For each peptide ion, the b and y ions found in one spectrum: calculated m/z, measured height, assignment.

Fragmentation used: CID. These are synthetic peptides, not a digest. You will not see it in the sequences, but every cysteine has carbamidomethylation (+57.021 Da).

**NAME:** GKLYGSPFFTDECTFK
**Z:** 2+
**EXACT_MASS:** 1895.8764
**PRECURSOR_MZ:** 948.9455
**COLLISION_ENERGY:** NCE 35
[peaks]
- 294.181 (14) y2
- 299.208 (27) b3
- 395.229 (27) y3
- 462.271 (111) b4
- 499.261 (6) b9++
- 519.293 (54) b5
- 524.226 (11) y8++
- 555.260 (104) y4
- 597.760 (3) y9++
- 606.325 (194) b6
- 607.298 (49) b11++
- 646.287 (40) y10++
- 671.819 (17) b12++
- 684.302 (250) y5
- 689.803 (4) y11++
- 703.377 (22) b7
- 718.314 (16) y12++
- 799.329 (116) y6
- 799.845 (116) y13++
- 802.359 (36) b14++
- 850.446 (60) b8
- 856.387 (172) y14++
- 875.893 (40) b15++
- 900.377 (182) y7
- 920.435 (20) y15++
- 997.514 (71) b9
- 1047.445 (142) y8
- 1098.562 (46) b10
- 1194.514 (67) y9
- 1213.589 (237) b11
- 1291.566 (1000) y10
- 1342.631 (74) b12
- 1378.598 (162) y11
- 1435.620 (377) y12
- 1502.662 (38) b13
- 1598.683 (274) y13
- 1603.710 (43) b14
- 1711.767 (56) y14
- 1750.778 (55) b15

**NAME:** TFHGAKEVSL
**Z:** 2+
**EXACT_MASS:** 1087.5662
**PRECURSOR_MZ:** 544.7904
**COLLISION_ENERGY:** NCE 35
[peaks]
- 219.134 (69) y2
- 249.123 (15) b2
- 288.174 (5) y5++
- 318.202 (10) y3
- 321.672 (8) b6++
- 323.692 (4) y6++
- 352.203 (6) y7++
- 386.182 (137) b3
- 386.193 (137) b7++
- 420.732 (1000) y8++
- 435.727 (52) b8++
- 443.204 (24) b4
- 447.245 (9) y4
- 479.243 (278) b9++
- 494.267 (31) y9++
- 514.241 (47) b5
- 575.340 (31) y5
- 642.336 (19) b6
- 646.377 (32) y6
- 703.398 (198) y7
- 771.378 (18) b7
- 840.457 (71) y8
- 870.447 (136) b8
- 957.479 (28) b9
- 987.526 (1) y9

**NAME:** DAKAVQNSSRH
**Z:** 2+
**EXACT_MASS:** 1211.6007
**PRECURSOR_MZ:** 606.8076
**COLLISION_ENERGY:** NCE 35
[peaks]
- 187.071 (31) b2
- 243.140 (35) b5++
- 307.169 (11) b6++
- 312.178 (82) y2
- 315.166 (112) b3
- 364.190 (15) b7++
- 364.675 (15) y6++
- 386.203 (421) b4
- 399.210 (116) y3
- 414.210 (88) y7++
- 449.728 (135) y8++
- 451.222 (71) b9++
- 485.272 (472) b5
- 486.242 (415) y4
- 513.776 (787) y9++
- 529.273 (1000) b10++
- 600.285 (574) y5
- 613.330 (64) b6
- 727.373 (198) b7
- 728.343 (838) y6
- 814.405 (73) b8
- 827.412 (896) y7
- 898.449 (809) y8
- 901.437 (44) b9
- 1026.544 (20) y9
- 1057.538 (851) b10

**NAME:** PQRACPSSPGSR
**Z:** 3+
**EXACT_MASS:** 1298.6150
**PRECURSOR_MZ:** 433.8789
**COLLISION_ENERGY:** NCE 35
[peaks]
- 175.119 (30) y1
- 191.614 (11) b3++
- 208.616 (222) y4++
- 226.119 (32) b2
- 227.132 (16) b4++
- 252.132 (40) y5++
- 307.147 (304) b5++
- 319.172 (112) y3
- 344.175 (286) y7++
- 355.674 (298) b6++
- 382.220 (50) b3
- 399.190 (308) b7++
- 416.225 (1000) y4
- 424.190 (174) y8++
- 442.706 (86) b8++
- 453.257 (35) b4
- 459.709 (18) y9++
- 491.232 (38) b9++
- 503.257 (342) y5
- 519.743 (22) b10++
- 537.759 (172) y10++
- 563.259 (25) b11++
- 590.289 (123) y6
- 601.788 (318) y11++
- 613.287 (172) b5
- 687.342 (238) y7
- 710.340 (2) b6
- 797.372 (21) b7
- 847.373 (3) y8
- 884.404 (38) b8

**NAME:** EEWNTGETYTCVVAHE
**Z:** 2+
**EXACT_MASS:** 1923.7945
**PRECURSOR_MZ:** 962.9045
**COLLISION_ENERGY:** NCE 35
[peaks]
- 285.119 (31) y2
- 356.156 (78) y3
- 445.172 (40) b3
- 455.225 (93) y4
- 489.721 (24) y8++
- 540.245 (22) y9++
- 554.293 (94) y5
- 559.215 (39) b4
- 633.277 (75) y11++
- 660.262 (136) b5
- 714.324 (197) y6
- 717.284 (135) b6
- 815.372 (1000) y7
- 833.862 (353) y14++
- 846.326 (225) b7
- 889.378 (675) b15++
- 898.383 (795) y15++
- 947.374 (284) b8
- 978.435 (177) y8
- 1079.483 (382) y9
- 1110.438 (32) b9
- 1208.525 (113) y10
- 1211.485 (36) b10
- 1265.547 (359) y11
- 1366.594 (128) y12
- 1371.516 (37) b11
- 1470.584 (58) b12
- 1480.637 (70) y13
- 1569.653 (49) b13
- 1666.717 (10) y14

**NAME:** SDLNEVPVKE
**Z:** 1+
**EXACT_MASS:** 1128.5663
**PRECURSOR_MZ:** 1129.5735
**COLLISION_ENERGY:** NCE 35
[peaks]
- 375.224 (20) y3
- 430.193 (9) b4
- 472.277 (1000) y4
- 559.236 (92) b5
- 571.345 (157) y5
- 658.304 (94) b6
- 700.388 (27) y6
- 755.357 (29) b7
- 814.430 (26) y7
- 854.425 (76) b8
- 927.515 (570) y8
- 982.520 (20) b9
- 1042.542 (8) y9

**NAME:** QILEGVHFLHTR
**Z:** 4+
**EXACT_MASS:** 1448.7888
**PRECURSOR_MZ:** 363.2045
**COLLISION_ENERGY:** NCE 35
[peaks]
- 138.413 (2) y3+++
- 138.587 (2) y2++
- 175.119 (11) y1
- 176.108 (2) y4+++
- 207.116 (38) y3++
- 225.131 (44) y5+++
- 242.150 (21) b2
- 263.658 (20) y4++
- 270.817 (278) y6+++
- 276.167 (188) y2
- 337.193 (192) y5++
- 389.216 (3) b7++
- 392.217 (87) b10+++
- 403.556 (1000) y10+++
- 405.722 (674) y6++
- 413.226 (60) y3
- 425.900 (9) b11+++
- 441.251 (25) y11+++
- 455.256 (28) y7++
- 462.751 (2) b8++
- 483.767 (210) y8++
- 484.277 (200) b4
- 526.310 (39) y4
- 541.298 (5) b5
- 548.288 (71) y9++
- 604.830 (27) y10++
- 638.346 (1) b11++
- 640.366 (3) b6
- 673.378 (28) y5
- 810.437 (1) y6
- 909.505 (1) y7

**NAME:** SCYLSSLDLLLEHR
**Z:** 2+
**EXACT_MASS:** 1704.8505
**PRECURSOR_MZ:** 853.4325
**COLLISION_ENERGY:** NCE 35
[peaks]
- 248.070 (25) b2
- 312.178 (264) y2
- 411.133 (312) b3
- 441.220 (421) y3
- 448.253 (30) y7++
- 504.795 (53) y8++
- 524.217 (159) b4
- 548.311 (45) y9++
- 554.305 (644) y4
- 591.828 (147) y10++
- 611.249 (155) b5
- 648.370 (96) y11++
- 667.389 (516) y5
- 698.281 (158) b6
- 729.901 (505) y12++
- 766.377 (20) b13++
- 780.473 (961) y6
- 809.917 (199) y13++
- 811.365 (127) b7
- 895.500 (841) y7
- 926.392 (272) b8
- 1008.584 (360) y8
- 1039.476 (109) b9
- 1095.616 (608) y9
- 1182.648 (1000) y10
- 1265.645 (163) b11
- 1295.732 (294) y11
- 1394.687 (59) b12
- 1458.795 (122) y12
- 1531.746 (103) b13

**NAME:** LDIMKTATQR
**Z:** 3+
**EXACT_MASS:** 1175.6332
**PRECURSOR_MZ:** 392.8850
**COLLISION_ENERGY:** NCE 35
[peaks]
- 152.092 (1) y2++
- 175.119 (12) y1
- 229.118 (287) b2
- 238.135 (3) y4++
- 288.659 (33) y5++
- 301.173 (10) b5++
- 303.178 (14) y2
- 342.202 (53) b3
- 351.696 (9) b6++
- 352.706 (81) y6++
- 404.225 (76) y3
- 418.226 (301) y7++
- 437.739 (4) b8++
- 473.243 (16) b4
- 474.768 (1000) y8++
- 475.262 (585) y4
- 532.282 (422) y9++
- 576.310 (28) y5
- 601.338 (19) b5
- 702.385 (5) b6
- 704.405 (10) y6
- 773.423 (3) b7
- 835.445 (1) y7